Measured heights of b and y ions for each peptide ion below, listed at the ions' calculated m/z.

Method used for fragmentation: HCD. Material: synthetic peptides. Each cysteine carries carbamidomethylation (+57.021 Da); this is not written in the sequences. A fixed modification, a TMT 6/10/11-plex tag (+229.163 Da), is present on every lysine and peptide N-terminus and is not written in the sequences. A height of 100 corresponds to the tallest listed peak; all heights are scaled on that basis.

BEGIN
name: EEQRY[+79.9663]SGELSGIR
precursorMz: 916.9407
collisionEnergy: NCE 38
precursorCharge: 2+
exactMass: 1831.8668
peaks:
175.119 (100) y1; 288.203 (16) y2; 345.224 (25) y3; 359.213 (40) b1
432.257 (23) y4; 488.255 (44) b2; 545.341 (51) y5; 616.314 (12) b3
644.774 (12) b8^2; 674.383 (4) y6; 701.316 (9) b9^2; 731.405 (14) y7
737.838 (14) y12^2; 772.415 (10) b4; 773.343 (13) b11^2; 818.437 (16) y8
829.885 (20) b12^2; 1061.466 (8) y9; 1159.498 (5) b7; 1288.541 (11) b8
END

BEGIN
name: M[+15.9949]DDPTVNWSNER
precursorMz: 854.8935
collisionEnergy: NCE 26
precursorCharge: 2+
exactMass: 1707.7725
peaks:
175.119 (13) y1; 492.233 (13) b2; 607.260 (60) b3; 805.360 (7) y6
904.428 (7) y7; 1102.528 (100) y9; 1217.555 (20) y10
END

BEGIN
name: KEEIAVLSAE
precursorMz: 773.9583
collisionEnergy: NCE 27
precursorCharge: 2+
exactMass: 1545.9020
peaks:
148.060 (9) y1; 219.098 (10) y2; 306.130 (8) y3; 419.214 (7) y4
515.321 (49) b5^2; 518.282 (2) y5; 564.855 (100) b6^2; 587.428 (2) b1
621.397 (98) b7^2; 664.913 (60) b8^2; 700.432 (17) b9^2; 716.471 (1) b2
845.513 (2) b3; 958.597 (3) b4; 1029.635 (6) b5; 1128.703 (8) b6
1241.787 (4) b7
END

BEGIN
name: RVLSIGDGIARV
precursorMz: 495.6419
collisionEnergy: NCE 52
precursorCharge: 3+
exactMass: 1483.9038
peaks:
118.086 (4) y1; 193.639 (100) b1^2; 243.174 (12) b2^2; 258.169 (3) y5^2
274.187 (9) y2; 299.716 (12) b3^2; 343.232 (29) b4^2; 345.224 (22) y3
386.271 (41) b1; 399.774 (6) b5^2; 458.309 (3) y4; 485.340 (7) b2
485.798 (90) b7^2; 514.309 (26) b8^2; 515.330 (57) y5; 598.424 (6) b3
630.357 (6) y6; 685.456 (9) b4; 687.378 (16) y7; 800.462 (3) y8
855.561 (3) b6; 887.495 (3) y9; 970.588 (17) b7; 1000.579 (4) y10
1027.610 (7) b8
END

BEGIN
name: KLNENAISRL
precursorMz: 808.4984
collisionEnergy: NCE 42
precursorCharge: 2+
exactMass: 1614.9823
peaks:
288.203 (12) y2; 375.235 (12) y3; 488.319 (7) y4; 529.324 (100) b5^2
559.356 (11) y5; 564.843 (100) b6^2; 587.428 (32) b1; 621.385 (28) b7^2
673.399 (30) y6; 814.555 (12) b3; 916.485 (21) y8; 943.598 (14) b4
1029.569 (18) y9; 1057.641 (26) b5; 1128.678 (15) b6
END

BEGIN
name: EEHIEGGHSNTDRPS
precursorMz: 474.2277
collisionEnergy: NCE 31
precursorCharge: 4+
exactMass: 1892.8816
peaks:
203.103 (10) y2; 313.161 (37) b3^2; 359.213 (20) b1; 369.703 (8) b4^2
373.519 (14) b8^3; 388.680 (2) y7^2; 402.530 (5) b9^3; 434.224 (5) b5^2
440.544 (5) b10^3; 457.210 (7) y8^2; 462.735 (5) b6^2; 474.227 (100) b11^3
488.255 (29) b2; 491.246 (12) b7^2; 512.566 (2) y14^3; 514.231 (13) y10^2
559.775 (13) b8^2; 575.278 (19) y5; 578.753 (17) y11^2; 625.314 (36) b3
635.295 (13) y12^2; 689.321 (13) y6; 776.353 (16) y7; 981.484 (3) b7
END

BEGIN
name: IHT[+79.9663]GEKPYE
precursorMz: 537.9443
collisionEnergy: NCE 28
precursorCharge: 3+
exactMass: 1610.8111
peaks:
148.060 (3) y1; 240.660 (5) b2^2; 311.124 (11) y2; 331.167 (5) b3^2
343.254 (6) b1; 359.678 (3) b4^2; 383.221 (6) y4^2; 408.177 (65) y3
424.199 (25) b5^2; 480.313 (21) b2; 602.828 (100) b6^2; 732.886 (2) b8^2
765.434 (16) y4; 847.391 (4) b5; 894.477 (2) y5; 951.498 (3) y6
END

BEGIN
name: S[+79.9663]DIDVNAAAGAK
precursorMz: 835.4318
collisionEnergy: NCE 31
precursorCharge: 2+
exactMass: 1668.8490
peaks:
376.276 (100) y1; 397.169 (15) b1; 447.313 (23) y2; 504.334 (56) y3
512.195 (23) b2; 575.371 (53) y4; 625.280 (14) b3; 646.409 (47) y5
717.446 (28) y6; 740.307 (25) b4; 831.489 (41) y7; 839.375 (8) b5
930.557 (26) y8; 953.418 (5) b6; 1045.584 (37) y9; 1158.668 (17) y10
END

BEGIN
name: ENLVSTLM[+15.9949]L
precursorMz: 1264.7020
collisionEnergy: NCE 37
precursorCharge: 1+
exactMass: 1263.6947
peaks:
279.137 (4) y2; 359.213 (30) b1; 473.256 (82) b2; 586.340 (100) b3
685.408 (61) b4; 772.440 (36) b5; 873.488 (22) b6; 986.572 (9) b7
END